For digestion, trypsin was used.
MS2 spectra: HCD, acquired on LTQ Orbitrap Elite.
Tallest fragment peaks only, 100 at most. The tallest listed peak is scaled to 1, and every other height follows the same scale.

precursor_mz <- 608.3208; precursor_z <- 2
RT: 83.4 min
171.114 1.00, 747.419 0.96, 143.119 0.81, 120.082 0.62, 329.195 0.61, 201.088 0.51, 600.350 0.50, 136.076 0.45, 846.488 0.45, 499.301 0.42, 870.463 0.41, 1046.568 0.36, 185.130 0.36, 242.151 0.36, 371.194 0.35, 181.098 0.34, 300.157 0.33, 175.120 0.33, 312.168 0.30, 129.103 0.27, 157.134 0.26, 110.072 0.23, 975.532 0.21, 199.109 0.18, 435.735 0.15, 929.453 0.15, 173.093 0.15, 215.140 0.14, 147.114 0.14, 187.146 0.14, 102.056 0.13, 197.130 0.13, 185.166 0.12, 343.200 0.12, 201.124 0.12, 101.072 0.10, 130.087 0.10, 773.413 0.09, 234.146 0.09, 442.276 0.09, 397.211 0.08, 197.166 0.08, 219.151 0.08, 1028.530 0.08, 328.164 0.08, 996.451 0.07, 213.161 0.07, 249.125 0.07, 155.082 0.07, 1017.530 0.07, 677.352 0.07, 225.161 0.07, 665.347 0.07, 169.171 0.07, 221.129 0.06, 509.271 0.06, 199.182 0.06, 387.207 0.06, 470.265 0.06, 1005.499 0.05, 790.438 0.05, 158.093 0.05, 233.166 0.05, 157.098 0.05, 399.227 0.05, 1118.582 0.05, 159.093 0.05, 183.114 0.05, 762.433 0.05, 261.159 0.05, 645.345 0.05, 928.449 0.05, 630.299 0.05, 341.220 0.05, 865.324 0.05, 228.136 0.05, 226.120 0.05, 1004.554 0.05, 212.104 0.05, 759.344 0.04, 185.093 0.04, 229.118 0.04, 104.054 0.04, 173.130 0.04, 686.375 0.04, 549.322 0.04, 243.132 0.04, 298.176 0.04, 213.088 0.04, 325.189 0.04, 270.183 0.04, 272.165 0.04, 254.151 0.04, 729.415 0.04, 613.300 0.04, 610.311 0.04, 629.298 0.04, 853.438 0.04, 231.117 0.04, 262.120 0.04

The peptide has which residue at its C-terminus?
Arginine [R].

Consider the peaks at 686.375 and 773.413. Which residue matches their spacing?
They sit 87.038 apart, and that matches serine (S) (residue mass 87.032).

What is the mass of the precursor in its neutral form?
With 1.00728 as the proton mass, (m/z − 1.00728) × 2 = 1214.627 Da.

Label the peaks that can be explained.
175.120: y_1
549.322: y_4
686.375: y_5
773.413: y_6
387.207: y_6^2
870.463: y_7
435.735: y_7^2
1017.530: y_8
509.271: y_8^2
1118.582: y_9
199.109: b_2
928.449: b_8
158.093: y_1-NH3
853.438: y_7-NH3
181.098: b_2-H2O
328.164: b_3-H2O
171.114: a_2
110.072: imm(H)
120.082: imm(F)

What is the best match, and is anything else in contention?
PTFPSHNFIR, very strong

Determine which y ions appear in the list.
y1, y4, y5, y6, y7, y8 and y9.

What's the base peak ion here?
mz=171.114; ion=a_2; description=the first 2 residues (PT), charge 1+, minus CO

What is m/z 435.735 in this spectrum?
You are looking at y_7^2 at m/z 435.735, which corresponds to the last 7 residues (PSHNFIR), charge 2+.

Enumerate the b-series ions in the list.
b2 and b8.